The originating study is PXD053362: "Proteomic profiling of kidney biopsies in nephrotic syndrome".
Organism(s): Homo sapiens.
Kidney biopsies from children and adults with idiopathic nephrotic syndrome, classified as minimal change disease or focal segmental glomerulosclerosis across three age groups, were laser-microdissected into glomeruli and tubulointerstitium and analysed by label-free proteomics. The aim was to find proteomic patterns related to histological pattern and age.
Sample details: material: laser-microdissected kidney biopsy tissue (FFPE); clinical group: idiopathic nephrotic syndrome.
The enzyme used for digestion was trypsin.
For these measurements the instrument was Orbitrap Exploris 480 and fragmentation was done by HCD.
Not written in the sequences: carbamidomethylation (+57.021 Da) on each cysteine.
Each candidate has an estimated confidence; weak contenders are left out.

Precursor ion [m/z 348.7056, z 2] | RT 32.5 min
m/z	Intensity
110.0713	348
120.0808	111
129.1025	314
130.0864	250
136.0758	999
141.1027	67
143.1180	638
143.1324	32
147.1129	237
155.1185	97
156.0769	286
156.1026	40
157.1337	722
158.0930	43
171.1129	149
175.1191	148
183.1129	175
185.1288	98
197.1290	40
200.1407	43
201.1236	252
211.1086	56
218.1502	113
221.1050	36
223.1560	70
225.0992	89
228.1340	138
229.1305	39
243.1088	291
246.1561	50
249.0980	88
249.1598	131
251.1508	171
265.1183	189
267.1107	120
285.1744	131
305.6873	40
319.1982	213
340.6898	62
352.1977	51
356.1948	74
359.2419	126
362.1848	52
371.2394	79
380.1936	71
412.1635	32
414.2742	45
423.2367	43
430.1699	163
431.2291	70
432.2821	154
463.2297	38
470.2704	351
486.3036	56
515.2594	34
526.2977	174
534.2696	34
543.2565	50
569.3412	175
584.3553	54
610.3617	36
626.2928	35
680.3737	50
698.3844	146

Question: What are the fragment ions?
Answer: 156.0769 (y1 +H) | 243.1088 (y2 +S) | 356.1948 (y3 +I) | 526.2977 (y5 +GL) | 171.1129 (b2 +AV) | 228.1340 (b3 +G) | 225.0992 (y2-H2O) | 143.1180 (a2) | 200.1407 (a3) | 110.0713 (imm(H))

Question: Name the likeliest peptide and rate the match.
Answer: AVGLISH (probable)

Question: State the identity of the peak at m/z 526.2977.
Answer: The ion y5 accounts for m/z 526.2977: the last 5 residues (GLISH), charge 1+.

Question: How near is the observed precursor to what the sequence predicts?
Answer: The expected m/z is 348.7056, making the error 0.0 ppm.

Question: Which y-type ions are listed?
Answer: y1, y2, y3 and y5.

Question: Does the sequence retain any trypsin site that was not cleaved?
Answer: Zero missed sites.